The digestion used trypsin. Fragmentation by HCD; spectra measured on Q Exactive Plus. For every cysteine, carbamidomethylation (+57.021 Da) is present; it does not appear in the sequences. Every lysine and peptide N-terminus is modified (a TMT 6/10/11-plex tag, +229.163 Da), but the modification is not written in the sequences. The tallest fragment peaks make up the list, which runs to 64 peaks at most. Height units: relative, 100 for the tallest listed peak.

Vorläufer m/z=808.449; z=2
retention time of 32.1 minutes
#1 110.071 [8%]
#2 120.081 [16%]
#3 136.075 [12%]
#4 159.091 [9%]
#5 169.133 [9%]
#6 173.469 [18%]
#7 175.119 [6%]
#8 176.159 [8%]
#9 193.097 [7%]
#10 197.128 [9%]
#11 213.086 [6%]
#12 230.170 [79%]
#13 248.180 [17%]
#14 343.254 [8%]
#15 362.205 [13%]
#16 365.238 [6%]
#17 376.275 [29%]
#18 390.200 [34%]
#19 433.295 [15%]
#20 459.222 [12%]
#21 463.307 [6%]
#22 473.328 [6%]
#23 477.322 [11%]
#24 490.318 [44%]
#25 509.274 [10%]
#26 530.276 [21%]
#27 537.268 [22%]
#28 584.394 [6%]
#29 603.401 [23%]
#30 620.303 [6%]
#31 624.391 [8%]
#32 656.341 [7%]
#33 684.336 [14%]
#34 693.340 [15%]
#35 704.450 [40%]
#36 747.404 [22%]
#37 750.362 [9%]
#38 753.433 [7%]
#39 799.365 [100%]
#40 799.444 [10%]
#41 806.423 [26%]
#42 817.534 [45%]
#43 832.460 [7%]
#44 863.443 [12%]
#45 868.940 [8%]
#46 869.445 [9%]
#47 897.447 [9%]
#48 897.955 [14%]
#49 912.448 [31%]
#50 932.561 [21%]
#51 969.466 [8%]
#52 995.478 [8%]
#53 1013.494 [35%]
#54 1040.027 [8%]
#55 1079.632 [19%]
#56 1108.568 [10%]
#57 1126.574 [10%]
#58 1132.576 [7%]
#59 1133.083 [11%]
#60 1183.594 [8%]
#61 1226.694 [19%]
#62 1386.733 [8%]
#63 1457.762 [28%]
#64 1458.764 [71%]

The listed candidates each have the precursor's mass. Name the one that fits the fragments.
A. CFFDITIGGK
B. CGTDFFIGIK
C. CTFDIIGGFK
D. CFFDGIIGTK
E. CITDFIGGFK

The peptide is CFFDITIGGK (A). The matched b and y ions number 17 for A, 3 for B, 3 for C, 11 for D and 3 for E.

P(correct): 99%
Assignments:
120.081: imm(F)
230.170: cleaved tag
362.205: a1+
376.275: y1+
390.200: b1+
433.295: y2+
490.318: y3+
509.274: a2+
537.268: b2+
603.401: y4+
656.341: a3+
684.336: b3+
704.450: y5+
799.365: b4+
799.444: precursor-H2O++
817.534: y6+
912.448: b5+
932.561: y7+
995.478: b6-H2O+
1013.494: b6+
1079.632: y8+
1108.568: b7-H2O+
1126.574: b7+
1183.594: b8+
1226.694: y9+